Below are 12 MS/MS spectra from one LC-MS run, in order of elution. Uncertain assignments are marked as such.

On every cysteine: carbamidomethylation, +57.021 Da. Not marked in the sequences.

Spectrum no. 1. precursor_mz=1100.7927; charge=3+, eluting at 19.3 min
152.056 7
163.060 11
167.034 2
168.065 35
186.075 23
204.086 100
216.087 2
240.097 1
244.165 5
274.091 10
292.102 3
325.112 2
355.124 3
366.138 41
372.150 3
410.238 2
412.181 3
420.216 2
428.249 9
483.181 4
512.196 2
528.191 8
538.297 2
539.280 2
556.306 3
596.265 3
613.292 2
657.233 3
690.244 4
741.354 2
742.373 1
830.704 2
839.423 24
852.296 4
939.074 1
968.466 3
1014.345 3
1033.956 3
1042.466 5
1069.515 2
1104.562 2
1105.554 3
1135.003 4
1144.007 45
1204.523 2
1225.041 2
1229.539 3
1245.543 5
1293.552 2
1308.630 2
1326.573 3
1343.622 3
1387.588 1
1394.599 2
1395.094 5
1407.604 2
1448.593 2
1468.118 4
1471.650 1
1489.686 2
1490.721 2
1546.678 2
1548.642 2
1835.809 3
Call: QDQQLQNCTEPGEQPSPK, glycosylated (about 1216 Da of glycan, composition uncertain)
Chance of being right: 0.90
Competing matches: -
Marked peaks:
152.056 7 ?
163.060 11 ?
167.034 2 ?
168.065 35 HexNAc-2H2O oxonium
186.075 23 HexNAc-H2O oxonium
204.086 100 HexNAc oxonium
216.087 2 ?
240.097 1 ?
244.165 5 y_2
274.091 10 ?
292.102 3 ?
325.112 2 ?
355.124 3 b_3-NH3
366.138 41 HexHexNAc oxonium
372.150 3 b_3
410.238 2 y_4-H2O
412.181 3 int. PGEQ
420.216 2 y_8++
428.249 9 y_4
483.181 4 b_4-NH3
512.196 2 ?
528.191 8 Hex2HexNAc oxonium
538.297 2 y_5-H2O
539.280 2 y_5-NH3
556.306 3 y_5
596.265 3 b_5-NH3
613.292 2 b_5
657.233 3 ?
690.244 4 ?
741.354 2 b_6
742.373 1 y_7
830.704 2 Y2+++
839.423 24 y_8
852.296 4 ?
939.074 1 ?
968.466 3 y_9
1014.345 3 ?
1033.956 3 ?
1042.466 5 Y0++
1069.515 2 y_10
1104.562 2 ?
1105.554 3 ?
1135.003 4 ?
1144.007 45 Y1++
1204.523 2 ?
1225.041 2 ?
1229.539 3 y_11
1245.543 5 Y2++
1293.552 2 ?
1308.630 2 ?
1326.573 3 ?
1343.622 3 ?
1387.588 1 ?
1394.599 2 ?
1395.094 5 ?
1407.604 2 Y4++
1448.593 2 ?
1468.118 4 ?
1471.650 1 y_13
1489.686 2 ?
1490.721 2 ?
1546.678 2 ?
1548.642 2 ?
1835.809 3 ?

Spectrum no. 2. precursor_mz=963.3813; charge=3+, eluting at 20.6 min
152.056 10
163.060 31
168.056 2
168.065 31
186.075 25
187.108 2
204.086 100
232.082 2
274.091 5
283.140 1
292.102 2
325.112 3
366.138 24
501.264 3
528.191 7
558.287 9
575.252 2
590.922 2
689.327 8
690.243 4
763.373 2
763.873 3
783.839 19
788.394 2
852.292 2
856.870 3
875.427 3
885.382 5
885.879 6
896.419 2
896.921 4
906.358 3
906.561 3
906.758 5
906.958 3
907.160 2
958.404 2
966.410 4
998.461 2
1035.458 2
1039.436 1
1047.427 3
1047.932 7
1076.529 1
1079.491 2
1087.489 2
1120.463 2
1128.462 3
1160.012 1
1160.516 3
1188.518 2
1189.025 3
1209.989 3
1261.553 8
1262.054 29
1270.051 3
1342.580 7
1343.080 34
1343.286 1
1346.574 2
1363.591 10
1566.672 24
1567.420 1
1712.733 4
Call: DVNCSVMGPQEK plus an N-glycan near 1525 Da; its composition is open
Chance of being right: 0.90
Competing matches: -
Marked peaks:
152.056 10 ?
163.060 31 ?
168.056 2 ?
168.065 31 HexNAc-2H2O oxonium
186.075 25 HexNAc-H2O oxonium
187.108 2 a_2
204.086 100 HexNAc oxonium
232.082 2 ?
274.091 5 ?
283.140 1 int. GPQ
292.102 2 ?
325.112 3 ?
366.138 24 HexHexNAc oxonium
501.264 3 y_4
528.191 7 Hex2HexNAc oxonium
558.287 9 y_5
575.252 2 y_10++
590.922 2 ?
689.327 8 y_6
690.243 4 ?
763.373 2 ?
763.873 3 ?
783.839 19 Y1++
788.394 2 y_7
852.292 2 ?
856.870 3 Y1+Fuc++
875.427 3 y_8
885.382 5 Y2++
885.879 6 Y2++ iso1
896.419 2 ?
896.921 4 ?
906.358 3 ?
906.561 3 ?
906.758 5 ?
906.958 3 ?
907.160 2 ?
958.404 2 Y2+Fuc++
966.410 4 Y3++
998.461 2 ?
1035.458 2 y_9
1039.436 1 ?
1047.427 3 Y4++
1047.932 7 Y4++ iso1
1076.529 1 ?
1079.491 2 ?
1087.489 2 ?
1120.463 2 ?
1128.462 3 Y5++
1160.012 1 ?
1160.516 3 ?
1188.518 2 ?
1189.025 3 ?
1209.989 3 ?
1261.553 8 ?
1262.054 29 ?
1270.051 3 ?
1342.580 7 ?
1343.080 34 ?
1343.286 1 ?
1346.574 2 ?
1363.591 10 Y0
1566.672 24 Y1
1567.420 1 ?
1712.733 4 Y1+Fuc

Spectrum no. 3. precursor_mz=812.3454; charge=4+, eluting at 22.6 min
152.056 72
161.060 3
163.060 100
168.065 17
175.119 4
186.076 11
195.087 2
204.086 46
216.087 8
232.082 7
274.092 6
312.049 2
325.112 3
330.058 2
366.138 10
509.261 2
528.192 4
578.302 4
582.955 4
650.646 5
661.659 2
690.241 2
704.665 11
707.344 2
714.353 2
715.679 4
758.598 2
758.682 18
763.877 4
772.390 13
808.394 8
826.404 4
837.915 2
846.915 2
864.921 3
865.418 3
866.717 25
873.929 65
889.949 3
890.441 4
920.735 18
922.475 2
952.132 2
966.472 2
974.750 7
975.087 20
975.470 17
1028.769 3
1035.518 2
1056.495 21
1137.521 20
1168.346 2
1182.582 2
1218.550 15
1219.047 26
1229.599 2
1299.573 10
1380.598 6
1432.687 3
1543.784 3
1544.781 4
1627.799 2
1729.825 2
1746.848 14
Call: KWGHN[+1702.5813]ITEFQQR
Chance of being right: 0.90
Competing matches: -
Intensity explained: 51%
Marked peaks:
152.056 72 ?
161.060 3 ?
163.060 100 ?
168.065 17 HexNAc-2H2O oxonium
175.119 4 y_1
186.076 11 HexNAc-H2O oxonium
195.087 2 int. GH
204.086 46 HexNAc oxonium
216.087 8 ?
232.082 7 ?
274.092 6 ?
312.049 2 ?
325.112 3 ?
330.058 2 ?
366.138 10 HexHexNAc oxonium
509.261 2 b_4
528.192 4 Hex2HexNAc oxonium
578.302 4 y_4
582.955 4 Y1+++
650.646 5 Y2+++
661.659 2 ?
690.241 2 ?
704.665 11 Y3+++
707.344 2 y_5
714.353 2 ?
715.679 4 ?
758.598 2 ?
758.682 18 Y4+++
763.877 4 ?
772.390 13 Y0++
808.394 8 y_6
826.404 4 ?
837.915 2 ?
846.915 2 ?
864.921 3 ?
865.418 3 ?
866.717 25 ?
873.929 65 Y1++
889.949 3 ?
890.441 4 ?
920.735 18 ?
922.475 2 ?
952.132 2 ?
966.472 2 b_8
974.750 7 ?
975.087 20 ?
975.470 17 Y2++
1028.769 3 ?
1035.518 2 y_8
1056.495 21 Y3++
1137.521 20 Y4++
1168.346 2 ?
1182.582 2 ?
1218.550 15 Y5++
1219.047 26 Y5++ iso1
1229.599 2 y_10
1299.573 10 ?
1380.598 6 ?
1432.687 3 ?
1543.784 3 Y0
1544.781 4 Y0 iso1
1627.799 2 ?
1729.825 2 ?
1746.848 14 Y1

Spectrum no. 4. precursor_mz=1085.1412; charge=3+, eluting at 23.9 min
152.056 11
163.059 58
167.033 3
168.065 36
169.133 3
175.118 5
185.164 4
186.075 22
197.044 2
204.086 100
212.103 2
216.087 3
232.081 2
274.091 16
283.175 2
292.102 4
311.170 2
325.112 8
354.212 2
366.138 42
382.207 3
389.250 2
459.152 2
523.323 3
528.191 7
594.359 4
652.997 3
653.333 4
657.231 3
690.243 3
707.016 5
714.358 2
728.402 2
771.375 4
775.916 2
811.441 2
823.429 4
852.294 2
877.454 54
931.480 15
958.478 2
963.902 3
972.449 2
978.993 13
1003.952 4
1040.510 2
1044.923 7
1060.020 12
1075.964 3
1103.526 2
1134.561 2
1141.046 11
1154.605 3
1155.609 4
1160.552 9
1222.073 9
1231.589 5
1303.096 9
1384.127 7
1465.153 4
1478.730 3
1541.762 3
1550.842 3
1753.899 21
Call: LVGGPVAGGDPNQTIR with an N-glycan of about 1703 Da, composition not settled
Chance of being right: 0.90
Competing matches: -
Marked peaks:
152.056 11 ?
163.059 58 ?
167.033 3 ?
168.065 36 HexNAc-2H2O oxonium
169.133 3 ?
175.118 5 y_1
185.164 4 a_2
186.075 22 HexNAc-H2O oxonium
197.044 2 ?
204.086 100 HexNAc oxonium
212.103 2 int. PN
216.087 3 ?
232.081 2 ?
274.091 16 ?
283.175 2 ?
292.102 4 ?
311.170 2 int. VGGP
325.112 8 ?
354.212 2 ?
366.138 42 HexHexNAc oxonium
382.207 3 int. PVAGG
389.250 2 y_3
459.152 2 ?
523.323 3 b_6
528.191 7 Hex2HexNAc oxonium
594.359 4 b_7
652.997 3 Y2+++
653.333 4 Y2+++ iso1
657.231 3 ?
690.243 3 ?
707.016 5 Y3+++
714.358 2 ?
728.402 2 y_6
771.375 4 ?
775.916 2 Y0++
811.441 2 ?
823.429 4 b_10
852.294 2 ?
877.454 54 Y1++
931.480 15 ?
958.478 2 ?
963.902 3 ?
972.449 2 ?
978.993 13 Y2++
1003.952 4 ?
1040.510 2 ?
1044.923 7 ?
1060.020 12 Y3++
1075.964 3 ?
1103.526 2 ?
1134.561 2 ?
1141.046 11 Y4++
1154.605 3 ?
1155.609 4 ?
1160.552 9 ?
1222.073 9 Y5++
1231.589 5 ?
1303.096 9 ?
1384.127 7 ?
1465.153 4 ?
1478.730 3 ?
1541.762 3 ?
1550.842 3 ?
1753.899 21 Y1

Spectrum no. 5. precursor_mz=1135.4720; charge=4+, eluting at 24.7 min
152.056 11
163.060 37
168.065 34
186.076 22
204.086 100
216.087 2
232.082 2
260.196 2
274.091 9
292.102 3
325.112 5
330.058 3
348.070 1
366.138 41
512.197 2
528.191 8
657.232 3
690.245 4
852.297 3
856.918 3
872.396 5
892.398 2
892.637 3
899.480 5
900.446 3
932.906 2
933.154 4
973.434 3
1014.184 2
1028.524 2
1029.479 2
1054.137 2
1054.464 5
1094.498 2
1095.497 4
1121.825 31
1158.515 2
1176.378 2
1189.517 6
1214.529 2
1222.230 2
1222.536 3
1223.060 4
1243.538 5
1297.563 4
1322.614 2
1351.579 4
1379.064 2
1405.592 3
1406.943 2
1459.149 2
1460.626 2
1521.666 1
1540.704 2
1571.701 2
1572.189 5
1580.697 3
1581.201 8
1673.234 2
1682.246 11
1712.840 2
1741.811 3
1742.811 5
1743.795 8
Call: ENGTDTVQEEEESPAEGSKDEPGEQVELK with an N-glycan of about 1378 Da, composition not settled
Chance of being right: 0.90
Competing matches: -
Marked peaks:
152.056 11 ?
163.060 37 ?
168.065 34 HexNAc-2H2O oxonium
186.076 22 HexNAc-H2O oxonium
204.086 100 HexNAc oxonium
216.087 2 ?
232.082 2 ?
260.196 2 y_2
274.091 9 ?
292.102 3 ?
325.112 5 ?
330.058 3 ?
348.070 1 ?
366.138 41 HexHexNAc oxonium
512.197 2 ?
528.191 8 Hex2HexNAc oxonium
657.232 3 ?
690.245 4 ?
852.297 3 ?
856.918 3 y_16++
872.396 5 ?
892.398 2 Y2++++
892.637 3 ?
899.480 5 y_8
900.446 3 y_17++
932.906 2 Y3++++
933.154 4 Y3++++ iso1
973.434 3 Y4++++
1014.184 2 ?
1028.524 2 y_9
1029.479 2 y_19++
1054.137 2 Y0+++
1054.464 5 Y0+++ iso1
1094.498 2 ?
1095.497 4 ?
1121.825 31 Y1+++
1158.515 2 y_21++
1176.378 2 ?
1189.517 6 Y2+++
1214.529 2 ?
1222.230 2 ?
1222.536 3 y_22++
1223.060 4 ?
1243.538 5 Y3+++
1297.563 4 Y4+++
1322.614 2 y_24++
1351.579 4 Y5+++
1379.064 2 ?
1405.592 3 ?
1406.943 2 ?
1459.149 2 y_27++
1460.626 2 ?
1521.666 1 ?
1540.704 2 ?
1571.701 2 ?
1572.189 5 ?
1580.697 3 Y0++
1581.201 8 Y0++ iso1
1673.234 2 ?
1682.246 11 Y1++
1712.840 2 y_16
1741.811 3 ?
1742.811 5 ?
1743.795 8 ?

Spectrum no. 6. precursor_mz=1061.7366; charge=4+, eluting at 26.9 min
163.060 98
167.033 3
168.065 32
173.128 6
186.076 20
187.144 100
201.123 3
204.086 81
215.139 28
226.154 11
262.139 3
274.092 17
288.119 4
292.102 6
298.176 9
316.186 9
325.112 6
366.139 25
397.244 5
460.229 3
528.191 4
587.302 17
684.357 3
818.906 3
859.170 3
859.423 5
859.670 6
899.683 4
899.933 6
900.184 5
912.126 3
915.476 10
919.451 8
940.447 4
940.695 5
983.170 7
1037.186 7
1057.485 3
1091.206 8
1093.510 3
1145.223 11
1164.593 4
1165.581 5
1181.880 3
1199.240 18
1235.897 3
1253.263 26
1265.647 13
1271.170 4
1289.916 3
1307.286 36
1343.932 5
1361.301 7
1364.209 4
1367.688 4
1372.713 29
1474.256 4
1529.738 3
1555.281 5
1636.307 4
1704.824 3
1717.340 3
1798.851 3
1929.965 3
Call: unassigned

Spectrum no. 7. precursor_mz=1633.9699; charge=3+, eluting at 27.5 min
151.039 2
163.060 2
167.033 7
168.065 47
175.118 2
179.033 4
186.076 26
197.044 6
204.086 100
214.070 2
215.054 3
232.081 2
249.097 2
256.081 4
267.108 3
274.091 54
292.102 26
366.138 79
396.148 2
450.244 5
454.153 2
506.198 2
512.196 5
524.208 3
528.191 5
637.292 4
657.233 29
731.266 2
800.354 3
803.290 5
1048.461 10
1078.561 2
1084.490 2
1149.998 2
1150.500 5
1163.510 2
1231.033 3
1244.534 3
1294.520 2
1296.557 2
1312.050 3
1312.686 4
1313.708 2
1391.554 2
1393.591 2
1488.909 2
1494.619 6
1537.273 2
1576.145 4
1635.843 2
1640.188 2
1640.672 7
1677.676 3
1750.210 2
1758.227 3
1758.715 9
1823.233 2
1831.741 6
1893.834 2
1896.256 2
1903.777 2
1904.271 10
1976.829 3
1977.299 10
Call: EHEGAIYPDN[+3007.0580]TTDFQR
Chance of being right: 0.90
Competing matches: -
Intensity explained: 75%
Marked peaks:
151.039 2 ?
163.060 2 ?
167.033 7 ?
168.065 47 HexNAc-2H2O oxonium
175.118 2 y_1
179.033 4 ?
186.076 26 HexNAc-H2O oxonium
197.044 6 ?
204.086 100 HexNAc oxonium
214.070 2 ?
215.054 3 ?
232.081 2 ?
249.097 2 b_2-H2O
256.081 4 ?
267.108 3 b_2
274.091 54 NeuAc-H2O oxonium
292.102 26 NeuAc oxonium
366.138 79 HexHexNAc oxonium
396.148 2 b_3
450.244 5 y_3
454.153 2 ?
506.198 2 b_5-H2O
512.196 5 HexHexNAcFuc oxonium
524.208 3 b_5
528.191 5 Hex2HexNAc oxonium
637.292 4 b_6
657.233 29 HexHexNAcNeuAc oxonium
731.266 2 ?
800.354 3 b_7
803.290 5 ?
1048.461 10 Y1++
1078.561 2 ?
1084.490 2 ?
1149.998 2 Y2++
1150.500 5 Y2++ iso1
1163.510 2 ?
1231.033 3 Y3++
1244.534 3 ?
1294.520 2 ?
1296.557 2 ?
1312.050 3 Y4++
1312.686 4 ?
1313.708 2 ?
1391.554 2 ?
1393.591 2 ?
1488.909 2 ?
1494.619 6 ?
1537.273 2 ?
1576.145 4 ?
1635.843 2 ?
1640.188 2 ?
1640.672 7 ?
1677.676 3 ?
1750.210 2 ?
1758.227 3 ?
1758.715 9 ?
1823.233 2 ?
1831.741 6 ?
1893.834 2 ?
1896.256 2 ?
1903.777 2 ?
1904.271 10 ?
1976.829 3 ?
1977.299 10 ?

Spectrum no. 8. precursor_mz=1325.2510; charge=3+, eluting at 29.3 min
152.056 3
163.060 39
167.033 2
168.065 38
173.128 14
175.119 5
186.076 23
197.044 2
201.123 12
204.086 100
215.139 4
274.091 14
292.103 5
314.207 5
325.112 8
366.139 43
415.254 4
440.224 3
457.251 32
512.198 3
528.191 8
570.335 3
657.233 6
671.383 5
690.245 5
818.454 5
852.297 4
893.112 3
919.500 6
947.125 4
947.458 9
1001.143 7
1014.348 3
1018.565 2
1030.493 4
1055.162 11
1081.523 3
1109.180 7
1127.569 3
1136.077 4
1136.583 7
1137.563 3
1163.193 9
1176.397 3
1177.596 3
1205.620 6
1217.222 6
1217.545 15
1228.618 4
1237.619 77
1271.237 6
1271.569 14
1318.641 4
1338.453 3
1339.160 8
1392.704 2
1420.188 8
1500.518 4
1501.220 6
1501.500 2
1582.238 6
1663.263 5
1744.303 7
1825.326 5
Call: TVLTPATNHM[+15.9949]GNVTFTIPANR plus an N-glycan near 1703 Da; its composition is open
Chance of being right: 0.90
Competing matches: -
Marked peaks:
152.056 3 ?
163.060 39 ?
167.033 2 ?
168.065 38 HexNAc-2H2O oxonium
173.128 14 a_2
175.119 5 y_1
186.076 23 HexNAc-H2O oxonium
197.044 2 ?
201.123 12 b_2
204.086 100 HexNAc oxonium
215.139 4 int. LT
274.091 14 ?
292.103 5 ?
314.207 5 b_3
325.112 8 ?
366.139 43 HexHexNAc oxonium
415.254 4 b_4
440.224 3 y_4-NH3
457.251 32 y_4
512.198 3 ?
528.191 8 Hex2HexNAc oxonium
570.335 3 y_5
657.233 6 ?
671.383 5 y_6
690.245 5 ?
818.454 5 y_7
852.297 4 ?
893.112 3 Y2+++
919.500 6 y_8
947.125 4 Y3+++
947.458 9 Y3+++ iso1
1001.143 7 Y4+++
1014.348 3 ?
1018.565 2 y_9
1030.493 4 ?
1055.162 11 Y5+++
1081.523 3 ?
1109.180 7 ?
1127.569 3 ?
1136.077 4 Y0++
1136.583 7 Y0++ iso1
1137.563 3 ?
1163.193 9 ?
1176.397 3 ?
1177.596 3 ?
1205.620 6 ?
1217.222 6 ?
1217.545 15 ?
1228.618 4 ?
1237.619 77 Y1++
1271.237 6 ?
1271.569 14 ?
1318.641 4 ?
1338.453 3 ?
1339.160 8 Y2++
1392.704 2 ?
1420.188 8 Y3++
1500.518 4 ?
1501.220 6 Y4++
1501.500 2 ?
1582.238 6 Y5++
1663.263 5 ?
1744.303 7 ?
1825.326 5 ?

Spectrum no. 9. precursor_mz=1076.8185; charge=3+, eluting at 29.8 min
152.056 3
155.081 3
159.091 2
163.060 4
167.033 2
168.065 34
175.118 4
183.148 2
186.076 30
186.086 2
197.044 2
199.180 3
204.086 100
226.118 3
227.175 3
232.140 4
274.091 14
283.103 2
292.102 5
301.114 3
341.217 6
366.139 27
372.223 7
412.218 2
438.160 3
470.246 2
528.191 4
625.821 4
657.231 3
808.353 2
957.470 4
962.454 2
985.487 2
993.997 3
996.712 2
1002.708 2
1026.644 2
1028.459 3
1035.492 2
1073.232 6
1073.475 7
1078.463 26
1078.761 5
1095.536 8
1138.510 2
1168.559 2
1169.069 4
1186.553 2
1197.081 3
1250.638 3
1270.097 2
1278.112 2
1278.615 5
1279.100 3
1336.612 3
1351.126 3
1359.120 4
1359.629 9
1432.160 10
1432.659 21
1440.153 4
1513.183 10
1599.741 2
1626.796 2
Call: ILLTCSLNDSATEVTGHR with an N-glycan of about 1241 Da, composition not settled
Chance of being right: 0.90
Competing matches: -
Marked peaks:
152.056 3 ?
155.081 3 ?
159.091 2 ?
163.060 4 ?
167.033 2 ?
168.065 34 HexNAc-2H2O oxonium
175.118 4 y_1
183.148 2 ?
186.076 30 HexNAc-H2O oxonium
186.086 2 ?
197.044 2 ?
199.180 3 a_2
204.086 100 HexNAc oxonium
226.118 3 ?
227.175 3 b_2
232.140 4 ?
274.091 14 ?
283.103 2 ?
292.102 5 ?
301.114 3 ?
341.217 6 ?
366.139 27 HexHexNAc oxonium
372.223 7 ?
412.218 2 ?
438.160 3 ?
470.246 2 y_4
528.191 4 Hex2HexNAc oxonium
625.821 4 ?
657.231 3 ?
808.353 2 ?
957.470 4 y_9
962.454 2 ?
985.487 2 ?
993.997 3 Y0++
996.712 2 ?
1002.708 2 ?
1026.644 2 ?
1028.459 3 ?
1035.492 2 ?
1073.232 6 ?
1073.475 7 ?
1078.463 26 ?
1078.761 5 ?
1095.536 8 Y1++
1138.510 2 ?
1168.559 2 Y1+Fuc++
1169.069 4 Y1+Fuc++ iso1
1186.553 2 y_11
1197.081 3 Y2++
1250.638 3 ?
1270.097 2 Y2+Fuc++
1278.112 2 Y3++
1278.615 5 Y3++ iso1
1279.100 3 ?
1336.612 3 ?
1351.126 3 ?
1359.120 4 Y4++
1359.629 9 Y4++ iso1
1432.160 10 ?
1432.659 21 ?
1440.153 4 Y5++
1513.183 10 ?
1599.741 2 ?
1626.796 2 ?

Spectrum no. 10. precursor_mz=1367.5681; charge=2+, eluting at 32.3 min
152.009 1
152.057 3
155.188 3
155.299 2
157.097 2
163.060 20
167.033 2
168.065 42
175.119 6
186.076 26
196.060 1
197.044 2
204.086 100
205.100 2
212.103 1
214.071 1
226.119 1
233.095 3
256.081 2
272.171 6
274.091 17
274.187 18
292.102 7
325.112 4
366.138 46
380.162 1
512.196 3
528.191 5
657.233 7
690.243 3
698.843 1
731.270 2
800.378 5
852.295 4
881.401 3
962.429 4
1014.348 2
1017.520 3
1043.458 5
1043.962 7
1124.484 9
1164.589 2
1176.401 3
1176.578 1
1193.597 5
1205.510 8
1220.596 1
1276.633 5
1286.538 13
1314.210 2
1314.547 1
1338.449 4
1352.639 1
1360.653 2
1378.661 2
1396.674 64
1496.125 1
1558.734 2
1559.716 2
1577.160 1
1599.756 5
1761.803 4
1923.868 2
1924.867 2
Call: TMFPNLTDVR carrying about 1541 Da of N-glycan of unsettled composition
Chance of being right: 0.90
Competing matches: -
Marked peaks:
152.009 1 ?
152.057 3 ?
155.188 3 ?
155.299 2 ?
157.097 2 ?
163.060 20 ?
167.033 2 ?
168.065 42 HexNAc-2H2O oxonium
175.119 6 y_1
186.076 26 HexNAc-H2O oxonium
196.060 1 ?
197.044 2 ?
204.086 100 HexNAc oxonium
205.100 2 a_2
212.103 1 int. PN
214.071 1 ?
226.119 1 ?
233.095 3 b_2
256.081 2 ?
272.171 6 ?
274.091 17 ?
274.187 18 y_2
292.102 7 ?
325.112 4 ?
366.138 46 HexHexNAc oxonium
380.162 1 b_3
512.196 3 ?
528.191 5 Hex2HexNAc oxonium
657.233 7 ?
690.243 3 ?
698.843 1 Y1++
731.270 2 ?
800.378 5 Y2++
852.295 4 ?
881.401 3 Y3++
962.429 4 Y4++
1014.348 2 ?
1017.520 3 ?
1043.458 5 Y5++
1043.962 7 Y5++ iso1
1124.484 9 ?
1164.589 2 ?
1176.401 3 ?
1176.578 1 ?
1193.597 5 Y0
1205.510 8 ?
1220.596 1 ?
1276.633 5 ?
1286.538 13 ?
1314.210 2 ?
1314.547 1 ?
1338.449 4 ?
1352.639 1 ?
1360.653 2 ?
1378.661 2 ?
1396.674 64 Y1
1496.125 1 ?
1558.734 2 ?
1559.716 2 ?
1577.160 1 ?
1599.756 5 Y2
1761.803 4 Y3
1923.868 2 Y4
1924.867 2 Y4 iso1

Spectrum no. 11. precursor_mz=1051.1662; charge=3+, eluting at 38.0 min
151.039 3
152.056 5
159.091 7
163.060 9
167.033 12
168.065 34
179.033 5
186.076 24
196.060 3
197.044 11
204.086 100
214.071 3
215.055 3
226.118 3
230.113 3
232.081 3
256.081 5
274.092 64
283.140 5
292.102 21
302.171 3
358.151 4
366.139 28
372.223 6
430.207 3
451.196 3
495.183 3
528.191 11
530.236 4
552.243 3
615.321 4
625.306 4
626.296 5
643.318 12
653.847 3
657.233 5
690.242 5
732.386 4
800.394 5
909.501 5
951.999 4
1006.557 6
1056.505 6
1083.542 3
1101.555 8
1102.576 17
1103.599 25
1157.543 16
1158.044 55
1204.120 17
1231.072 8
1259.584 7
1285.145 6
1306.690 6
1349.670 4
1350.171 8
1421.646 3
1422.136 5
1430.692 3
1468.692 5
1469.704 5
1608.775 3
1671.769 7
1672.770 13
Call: no reliable match

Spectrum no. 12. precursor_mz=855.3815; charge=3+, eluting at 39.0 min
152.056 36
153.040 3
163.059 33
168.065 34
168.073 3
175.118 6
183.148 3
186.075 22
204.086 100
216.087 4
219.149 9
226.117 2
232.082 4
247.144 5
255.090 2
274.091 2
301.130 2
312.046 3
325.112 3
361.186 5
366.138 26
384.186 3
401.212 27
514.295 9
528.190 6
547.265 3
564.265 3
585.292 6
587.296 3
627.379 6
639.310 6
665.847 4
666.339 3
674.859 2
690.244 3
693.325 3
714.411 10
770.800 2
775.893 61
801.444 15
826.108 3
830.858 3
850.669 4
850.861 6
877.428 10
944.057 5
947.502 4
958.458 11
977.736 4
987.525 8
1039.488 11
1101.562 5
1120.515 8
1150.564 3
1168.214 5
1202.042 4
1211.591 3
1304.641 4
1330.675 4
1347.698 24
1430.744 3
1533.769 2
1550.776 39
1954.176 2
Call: FVN[+1216.4229]WSSLLPER
Chance of being right: 0.90
Competing matches: -
Intensity explained: 74%
Marked peaks:
152.056 36 ?
153.040 3 ?
163.059 33 ?
168.065 34 HexNAc-2H2O oxonium
168.073 3 ?
175.118 6 y_1
183.148 3 ?
186.075 22 HexNAc-H2O oxonium
204.086 100 HexNAc oxonium
216.087 4 ?
219.149 9 a_2
226.117 2 ?
232.082 4 ?
247.144 5 b_2
255.090 2 ?
274.091 2 ?
301.130 2 int. NW
312.046 3 ?
325.112 3 ?
361.186 5 b_3
366.138 26 HexHexNAc oxonium
384.186 3 y_3-NH3
401.212 27 y_3
514.295 9 y_4
528.190 6 Hex2HexNAc oxonium
547.265 3 b_4
564.265 3 ?
585.292 6 Y2+++
587.296 3 ?
627.379 6 y_5
639.310 6 Y3+++
665.847 4 ?
666.339 3 ?
674.859 2 ?
690.244 3 ?
693.325 3 Y4+++
714.411 10 y_6
770.800 2 ?
775.893 61 Y1++
801.444 15 y_7
826.108 3 ?
830.858 3 ?
850.669 4 ?
850.861 6 ?
877.428 10 Y2++
944.057 5 ?
947.502 4 b_8
958.458 11 Y3++
977.736 4 ?
987.525 8 y_8
1039.488 11 Y4++
1101.562 5 y_9
1120.515 8 Y5++
1150.564 3 ?
1168.214 5 ?
1202.042 4 ?
1211.591 3 ?
1304.641 4 ?
1330.675 4 ?
1347.698 24 Y0
1430.744 3 ?
1533.769 2 ?
1550.776 39 Y1
1954.176 2 ?

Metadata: Proteolytic enzyme: trypsin. Fragment ions were generated by HCD.